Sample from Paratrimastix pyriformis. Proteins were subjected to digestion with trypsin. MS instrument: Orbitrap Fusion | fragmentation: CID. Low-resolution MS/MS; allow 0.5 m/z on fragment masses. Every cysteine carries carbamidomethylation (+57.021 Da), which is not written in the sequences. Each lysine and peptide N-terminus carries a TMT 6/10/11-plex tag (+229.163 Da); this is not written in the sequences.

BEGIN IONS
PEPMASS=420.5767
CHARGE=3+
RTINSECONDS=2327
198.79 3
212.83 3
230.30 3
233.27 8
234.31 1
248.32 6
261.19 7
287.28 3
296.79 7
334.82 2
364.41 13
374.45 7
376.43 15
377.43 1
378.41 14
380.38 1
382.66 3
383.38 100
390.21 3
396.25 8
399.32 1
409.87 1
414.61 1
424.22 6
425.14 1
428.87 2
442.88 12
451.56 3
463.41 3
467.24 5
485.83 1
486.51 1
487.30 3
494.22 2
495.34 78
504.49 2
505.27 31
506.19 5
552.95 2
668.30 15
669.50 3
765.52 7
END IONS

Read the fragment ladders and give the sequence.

Since the precursor at m/z 420.5767 has charge 3+, its neutral mass is 1258.708 Da.

y ions: C-terminus first, starting mass water plus a proton (19.018):
y1 376.43: +357.41 = K(+229.16)
y2 505.27: +128.84 = E
y3 668.30: +163.03 = Y
y4 765.52: +97.22 = P
Beyond the last y ion, up to the whole peptide (MH+): 494.20 = a gap (could be H + Q, after taking off the terminal +229.16, in either order)

b-ion ladder, read starting at the N-terminus, from a single proton (1.007):
b1 287.28: +286.27 = G with the terminal +229.16
b2 424.22: +136.94 = H
b3 495.34: +71.12 = A

The spectrum is assigned to GHAPYEK, calculated mass 1258.708 Da.

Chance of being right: 99%
Peak identities: b2++ = 212.83 | b3++ = 248.32 | b1 = 287.28 | b4++ = 296.79 | y3++ = 334.82 | y1 = 376.43 | y1 iso1 = 377.43 | b5++ = 378.41 | y4++ = 383.38 | a2 = 396.25 | b2 = 424.22 | b2 iso1 = 425.14 | b6++ = 442.88 | b3 = 495.34 | y2 = 505.27 | y2 iso1 = 506.19 | y3 = 668.30 | y4 = 765.52